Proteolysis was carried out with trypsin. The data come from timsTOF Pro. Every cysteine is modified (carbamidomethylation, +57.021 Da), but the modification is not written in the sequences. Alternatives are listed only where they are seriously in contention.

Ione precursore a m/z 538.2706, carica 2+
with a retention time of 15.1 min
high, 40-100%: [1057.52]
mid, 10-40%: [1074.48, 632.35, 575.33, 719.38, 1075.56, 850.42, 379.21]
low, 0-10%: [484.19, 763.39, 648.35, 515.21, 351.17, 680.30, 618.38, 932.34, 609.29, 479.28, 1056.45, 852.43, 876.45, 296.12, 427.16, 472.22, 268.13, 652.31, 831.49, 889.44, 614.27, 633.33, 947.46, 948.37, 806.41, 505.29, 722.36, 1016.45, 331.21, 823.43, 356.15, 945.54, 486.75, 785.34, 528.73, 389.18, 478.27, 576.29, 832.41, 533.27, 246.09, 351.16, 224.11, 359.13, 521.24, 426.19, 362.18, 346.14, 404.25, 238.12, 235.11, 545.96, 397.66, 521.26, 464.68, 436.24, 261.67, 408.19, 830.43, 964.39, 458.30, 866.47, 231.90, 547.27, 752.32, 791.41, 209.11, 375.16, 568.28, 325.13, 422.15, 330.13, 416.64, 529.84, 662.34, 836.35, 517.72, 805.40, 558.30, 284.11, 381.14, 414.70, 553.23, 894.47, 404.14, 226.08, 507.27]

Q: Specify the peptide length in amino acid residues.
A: Residues: 10.

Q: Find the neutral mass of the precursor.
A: By the relation M = (m/z − 1.00728) × 2, M is 1074.527 Da.

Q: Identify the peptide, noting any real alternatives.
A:
* QPSMGPVFGR (prob. 99%)

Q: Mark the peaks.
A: 379.21 (y3), 478.27 (y4), 575.33 (y5), 632.35 (y6), 763.39 (y7), 850.42 (y8), 947.46 (y9), 362.18 (y3-NH3), 558.30 (y5-NH3), 832.41 (y8-H2O), 296.12 (b3-NH3), 427.16 (b4-NH3), 484.19 (b5-NH3), 680.30 (b7-NH3)

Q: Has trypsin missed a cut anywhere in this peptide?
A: Zero.

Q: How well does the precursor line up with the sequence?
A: m/z calculated: 538.2713. Resulting error: -1.3 ppm.

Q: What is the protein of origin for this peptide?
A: Formate--tetrahydrofolate ligase (fhs, B2UN63), residues 100 to 109.

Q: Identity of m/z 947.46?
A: The identity of the m/z 947.46 peak is y9: the last 9 residues (PSMGPVFGR), charge 1+.